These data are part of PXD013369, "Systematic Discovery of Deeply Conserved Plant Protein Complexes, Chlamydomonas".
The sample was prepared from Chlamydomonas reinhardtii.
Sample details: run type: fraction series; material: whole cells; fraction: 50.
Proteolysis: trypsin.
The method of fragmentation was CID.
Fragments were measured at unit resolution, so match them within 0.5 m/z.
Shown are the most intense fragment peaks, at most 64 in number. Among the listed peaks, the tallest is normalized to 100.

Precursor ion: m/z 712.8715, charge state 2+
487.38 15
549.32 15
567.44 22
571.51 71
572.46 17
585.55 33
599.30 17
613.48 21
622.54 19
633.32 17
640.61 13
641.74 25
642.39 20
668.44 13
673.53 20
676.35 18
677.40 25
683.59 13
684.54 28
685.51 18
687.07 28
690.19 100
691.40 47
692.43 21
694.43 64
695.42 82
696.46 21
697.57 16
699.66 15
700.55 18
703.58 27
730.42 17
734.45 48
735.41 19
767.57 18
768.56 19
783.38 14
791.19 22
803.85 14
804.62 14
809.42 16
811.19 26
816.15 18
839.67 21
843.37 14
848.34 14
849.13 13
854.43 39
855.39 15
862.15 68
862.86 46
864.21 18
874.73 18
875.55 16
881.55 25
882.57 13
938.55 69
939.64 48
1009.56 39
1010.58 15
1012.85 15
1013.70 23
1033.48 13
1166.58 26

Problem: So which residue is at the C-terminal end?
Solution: Arginine, symbol R.

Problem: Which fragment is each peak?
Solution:
487.38  b5
571.51  y5
572.46  y5 M+1
585.55  y10++
677.40  y12++
734.45  y6
735.41  y6 M+1
854.43  b8
855.39  b8 M+1
881.55  y7
882.57  y7 M+1
938.55  y8
939.64  y8 M+1
1009.56  y9
1010.58  y9 M+1

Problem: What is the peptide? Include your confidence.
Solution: {"AALC(+57.02)AGFYPSVLR": "99%"}

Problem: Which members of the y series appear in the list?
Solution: y5, y6, y7, y8, y9, y10 and y12.

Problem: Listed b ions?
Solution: b5 and b8.

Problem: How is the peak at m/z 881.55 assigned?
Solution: m/z 881.55 is y7: the last 7 residues (FYPSVLR), charge 1+.

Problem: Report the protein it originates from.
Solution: Uncharacterized protein (CHLRE_12g492450v5, A0A2K3D1X2), residues 1484 to 1496.